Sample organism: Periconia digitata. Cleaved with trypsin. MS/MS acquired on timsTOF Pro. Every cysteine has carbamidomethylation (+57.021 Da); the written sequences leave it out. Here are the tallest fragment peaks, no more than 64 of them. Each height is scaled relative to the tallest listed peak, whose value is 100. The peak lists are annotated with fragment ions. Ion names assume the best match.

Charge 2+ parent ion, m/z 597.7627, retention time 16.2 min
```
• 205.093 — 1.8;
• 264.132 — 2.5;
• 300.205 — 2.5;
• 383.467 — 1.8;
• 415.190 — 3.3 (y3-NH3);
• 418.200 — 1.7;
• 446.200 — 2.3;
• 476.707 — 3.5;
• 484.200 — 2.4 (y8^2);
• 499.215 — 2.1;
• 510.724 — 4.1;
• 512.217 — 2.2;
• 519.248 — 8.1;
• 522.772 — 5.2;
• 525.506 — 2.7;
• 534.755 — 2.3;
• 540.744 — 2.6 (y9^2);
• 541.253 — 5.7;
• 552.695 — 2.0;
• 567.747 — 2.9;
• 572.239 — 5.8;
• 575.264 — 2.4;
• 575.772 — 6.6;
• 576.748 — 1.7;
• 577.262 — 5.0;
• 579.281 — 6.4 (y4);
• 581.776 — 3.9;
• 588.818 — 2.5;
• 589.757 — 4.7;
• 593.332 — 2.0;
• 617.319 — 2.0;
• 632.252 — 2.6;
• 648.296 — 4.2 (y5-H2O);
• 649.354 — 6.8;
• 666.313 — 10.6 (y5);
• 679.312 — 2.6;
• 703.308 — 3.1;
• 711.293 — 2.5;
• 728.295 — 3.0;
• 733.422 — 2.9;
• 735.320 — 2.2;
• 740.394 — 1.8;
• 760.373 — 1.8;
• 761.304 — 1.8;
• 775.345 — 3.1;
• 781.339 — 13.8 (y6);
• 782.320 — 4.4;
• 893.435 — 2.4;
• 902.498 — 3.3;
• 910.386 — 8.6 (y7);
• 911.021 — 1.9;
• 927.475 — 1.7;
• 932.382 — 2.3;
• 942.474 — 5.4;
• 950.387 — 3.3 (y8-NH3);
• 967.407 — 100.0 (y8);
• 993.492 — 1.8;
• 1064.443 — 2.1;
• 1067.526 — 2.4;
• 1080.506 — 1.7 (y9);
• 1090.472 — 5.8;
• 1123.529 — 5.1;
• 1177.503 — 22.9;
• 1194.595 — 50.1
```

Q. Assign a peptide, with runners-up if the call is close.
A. NLGEDSFEQR
Confidence: 0.99

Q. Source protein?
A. Uncharacterized protein (PDIGIT_LOCUS11207, A0A9W4UMK8), residues 796 to 805.

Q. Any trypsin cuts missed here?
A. It has none.

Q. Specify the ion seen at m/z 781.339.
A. It is y6 at m/z 781.339: the last 6 residues (DSFEQR), charge 1+.